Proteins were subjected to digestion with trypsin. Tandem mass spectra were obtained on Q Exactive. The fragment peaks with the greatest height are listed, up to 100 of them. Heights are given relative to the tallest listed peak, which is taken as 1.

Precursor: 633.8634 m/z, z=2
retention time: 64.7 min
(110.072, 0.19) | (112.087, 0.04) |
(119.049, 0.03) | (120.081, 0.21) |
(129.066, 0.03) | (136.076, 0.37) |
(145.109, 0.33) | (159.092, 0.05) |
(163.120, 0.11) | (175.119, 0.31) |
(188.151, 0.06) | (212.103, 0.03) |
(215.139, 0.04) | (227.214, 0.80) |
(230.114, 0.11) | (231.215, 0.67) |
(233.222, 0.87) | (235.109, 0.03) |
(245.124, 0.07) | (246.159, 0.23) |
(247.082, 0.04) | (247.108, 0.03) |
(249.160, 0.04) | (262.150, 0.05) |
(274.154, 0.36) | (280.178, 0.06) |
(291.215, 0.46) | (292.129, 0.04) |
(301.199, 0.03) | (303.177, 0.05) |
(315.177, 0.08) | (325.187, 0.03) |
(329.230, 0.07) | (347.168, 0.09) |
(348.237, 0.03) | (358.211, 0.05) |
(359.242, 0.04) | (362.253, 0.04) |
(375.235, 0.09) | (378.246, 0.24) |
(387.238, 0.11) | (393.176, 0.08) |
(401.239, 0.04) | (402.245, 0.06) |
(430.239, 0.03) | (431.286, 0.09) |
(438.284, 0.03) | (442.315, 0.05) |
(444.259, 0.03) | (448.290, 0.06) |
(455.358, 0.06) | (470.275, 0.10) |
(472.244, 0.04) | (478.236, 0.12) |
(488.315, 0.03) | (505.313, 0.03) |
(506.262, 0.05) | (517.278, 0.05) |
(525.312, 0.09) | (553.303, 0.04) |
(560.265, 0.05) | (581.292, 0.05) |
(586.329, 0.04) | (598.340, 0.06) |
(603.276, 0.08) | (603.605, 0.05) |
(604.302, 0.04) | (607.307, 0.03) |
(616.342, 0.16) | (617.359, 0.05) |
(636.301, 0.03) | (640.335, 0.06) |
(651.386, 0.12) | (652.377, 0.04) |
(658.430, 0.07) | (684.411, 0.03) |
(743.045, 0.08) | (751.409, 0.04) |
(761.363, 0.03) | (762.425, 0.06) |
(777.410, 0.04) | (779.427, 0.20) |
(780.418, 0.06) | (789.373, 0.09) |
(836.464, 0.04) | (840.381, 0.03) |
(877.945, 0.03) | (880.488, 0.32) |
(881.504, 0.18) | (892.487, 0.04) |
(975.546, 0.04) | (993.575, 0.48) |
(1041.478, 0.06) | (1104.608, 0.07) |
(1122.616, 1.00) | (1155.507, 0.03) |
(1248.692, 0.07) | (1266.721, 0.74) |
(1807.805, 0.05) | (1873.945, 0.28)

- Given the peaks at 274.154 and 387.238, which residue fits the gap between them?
  The residue mass of leucine or isoleucine (L/I) is 113.084, which matches the gap of 113.084.

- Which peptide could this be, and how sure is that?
  [+144.1021]-EITQYILSR [0.99]

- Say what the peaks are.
    112.087 immonium R-NH3
  136.076 immonium Y
  145.109 intact tag
  175.119 y1
  245.124 y2-NH3
  246.159 a1
  262.150 y2
  274.154 b1
  358.211 y3-NH3
  359.242 a2
  375.235 y3
  387.238 b2
  393.176 internal TQY
  470.275 b3-H2O
  488.315 y4
  506.262 internal ITQY
  598.340 b4-H2O
  616.342 b4
  651.386 y5
  762.425 y6-NH3
  779.427 y6
  880.488 y7
  892.487 b6
  975.546 y8-H2O
  993.575 y8
  1266.721 precursor